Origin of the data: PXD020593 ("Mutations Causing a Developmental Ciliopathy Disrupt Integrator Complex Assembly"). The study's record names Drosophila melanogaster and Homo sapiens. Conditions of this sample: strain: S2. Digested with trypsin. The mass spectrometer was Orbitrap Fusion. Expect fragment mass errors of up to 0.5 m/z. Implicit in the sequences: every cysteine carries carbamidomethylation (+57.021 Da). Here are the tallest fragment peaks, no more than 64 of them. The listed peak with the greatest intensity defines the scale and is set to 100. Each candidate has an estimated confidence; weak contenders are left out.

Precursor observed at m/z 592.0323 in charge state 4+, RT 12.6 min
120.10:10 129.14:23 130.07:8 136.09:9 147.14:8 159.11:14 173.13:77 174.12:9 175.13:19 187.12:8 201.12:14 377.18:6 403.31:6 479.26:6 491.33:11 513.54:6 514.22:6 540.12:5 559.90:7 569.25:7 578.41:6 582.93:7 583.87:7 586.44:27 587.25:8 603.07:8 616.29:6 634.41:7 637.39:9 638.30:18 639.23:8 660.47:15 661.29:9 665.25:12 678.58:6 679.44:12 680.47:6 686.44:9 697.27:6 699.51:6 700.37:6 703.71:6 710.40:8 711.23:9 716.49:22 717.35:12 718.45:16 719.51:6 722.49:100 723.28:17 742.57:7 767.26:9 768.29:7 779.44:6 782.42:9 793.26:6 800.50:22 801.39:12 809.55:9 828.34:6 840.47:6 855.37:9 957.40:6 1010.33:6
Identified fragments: 175.13 [y1], 377.18 [y3], 491.33 [y4], 638.30 [y5], 767.26 [y6], 634.41 [y10^2], 718.45 [y12^2], 782.42 [y13^2], 660.47 [y17^3], 722.49 [y19^3], 201.12 [b2], 514.22 [b10^2], 678.58 [b13^2], 855.37 [b16-18^2], 173.13 [a2], 120.10 [Imm-F], 639.23 [y5 isotope]
Best hit: SLGEGDKDKPAKENEEFNAMR
Confidence in the match: 99%
Other possibilities: none in contention
Chemical formula: C98H157N29O37S; Theoretical neutral mass: 2364.1016 Da; Share of listed intensity explained: 44%; Bonds covered: 12 of 20; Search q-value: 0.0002; Species: Drosophila melanogaster; Observed mass: 2364.100 Da; Order taken from the database: S1-L2, G3-E4, G5-D8, K12-E13, N14-E15, A19-M20